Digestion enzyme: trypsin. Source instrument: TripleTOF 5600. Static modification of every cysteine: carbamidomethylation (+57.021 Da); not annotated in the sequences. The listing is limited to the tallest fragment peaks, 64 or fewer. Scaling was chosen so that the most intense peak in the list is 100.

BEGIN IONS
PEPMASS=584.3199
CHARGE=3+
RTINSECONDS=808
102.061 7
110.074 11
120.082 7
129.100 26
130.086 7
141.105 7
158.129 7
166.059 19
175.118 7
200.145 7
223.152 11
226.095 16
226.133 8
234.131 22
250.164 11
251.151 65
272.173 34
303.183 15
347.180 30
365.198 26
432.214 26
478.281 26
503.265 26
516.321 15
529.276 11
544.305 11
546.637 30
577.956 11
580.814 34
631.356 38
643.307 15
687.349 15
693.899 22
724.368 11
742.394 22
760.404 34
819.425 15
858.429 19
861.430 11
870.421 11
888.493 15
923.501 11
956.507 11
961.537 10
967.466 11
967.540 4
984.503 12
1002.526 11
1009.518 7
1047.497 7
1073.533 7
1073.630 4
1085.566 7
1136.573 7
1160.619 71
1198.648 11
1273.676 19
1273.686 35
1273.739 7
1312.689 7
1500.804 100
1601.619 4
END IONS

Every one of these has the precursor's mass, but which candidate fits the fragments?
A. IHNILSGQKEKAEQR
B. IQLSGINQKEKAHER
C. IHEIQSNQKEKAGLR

Pick A, IHNILSGQKEKAEQR.

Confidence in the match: almost certain
Marked peaks:
ion	m/z
y13	1500.804
y10	1160.619
b2	251.151
y5	631.356
y11	1273.686
y6	760.404
y10++	580.814
b3-H2O	347.180
b3	365.198
y3	432.214
b4	478.281
y4	503.265
y6-H2O	742.394
y12++	693.899
y7	888.493
y2	303.183
y14++	819.425
imm. H	110.074
a2	223.152
y1	175.118